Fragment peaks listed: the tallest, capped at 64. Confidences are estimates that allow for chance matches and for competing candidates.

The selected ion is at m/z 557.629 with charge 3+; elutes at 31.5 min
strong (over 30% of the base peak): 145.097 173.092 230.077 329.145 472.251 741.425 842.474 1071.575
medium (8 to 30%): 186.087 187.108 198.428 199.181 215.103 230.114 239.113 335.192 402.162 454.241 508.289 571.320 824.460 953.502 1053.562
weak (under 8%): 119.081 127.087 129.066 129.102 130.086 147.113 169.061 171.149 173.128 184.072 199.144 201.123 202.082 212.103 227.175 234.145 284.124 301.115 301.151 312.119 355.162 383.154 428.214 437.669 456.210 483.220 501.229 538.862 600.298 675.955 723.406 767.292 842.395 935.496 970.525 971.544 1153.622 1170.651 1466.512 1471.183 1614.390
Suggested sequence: TANDVVTQTGIVHTSK
Reliability: 0.99
Mods: none
Elemental formula: C70H119N21O26
Explained intensity: 83%
Source protein: SH3_10 domain-containing protein (A0A5K4F489)
Observed mass: 1669.865 Da
Order not fixed by the main ion series: T1-A2, N3-D4, G10-I11
Fragment ions: 145.097 is a2 | 842.474 is y8 | 1071.575 is y10 | 329.145 is int. NDV | 741.425 is y7 | 472.251 is y4 | 173.092 is b2 | 230.077 is int. ND | 571.320 is y5 | 953.502 is y9-NH3 | 186.087 is int. AN | 402.162 is b4 | 335.192 is y3 | 454.241 is y4-H2O | 1053.562 is y10-H2O | 239.113 is int. HT | 824.460 is y8-H2O | 230.114 is int. TQ | 187.108 is int. DV-CO | 215.103 is int. DV | 1170.651 is y11 | 171.149 is int. VV-CO | 147.113 is y1 | 970.525 is y9 | 129.102 is y1-H2O | 234.145 is y2 | 212.103 is int. TQ-H2O | 301.115 is int. AND | 483.220 is b5-H2O | 173.128 is int. VT-CO | 199.144 is int. VV | 501.229 is b5 | 428.214 is int. NDVV | 202.082 is int. ND-CO | 1153.622 is y11-NH3 | 130.086 is y1-NH3 | 201.123 is int. VT | 600.298 is b6

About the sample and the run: The sample comes from Schistosoma mansoni. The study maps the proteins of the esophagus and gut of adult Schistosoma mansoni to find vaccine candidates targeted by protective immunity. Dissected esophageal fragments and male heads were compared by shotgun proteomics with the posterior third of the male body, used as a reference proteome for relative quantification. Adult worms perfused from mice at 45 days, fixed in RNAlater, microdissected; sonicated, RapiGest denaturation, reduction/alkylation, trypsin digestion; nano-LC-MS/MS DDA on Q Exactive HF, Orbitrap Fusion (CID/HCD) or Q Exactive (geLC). Recorded for this sample: material: esophageal fragment; time: adult, 45 days after mouse infection. Peptides were produced with trypsin as the protease.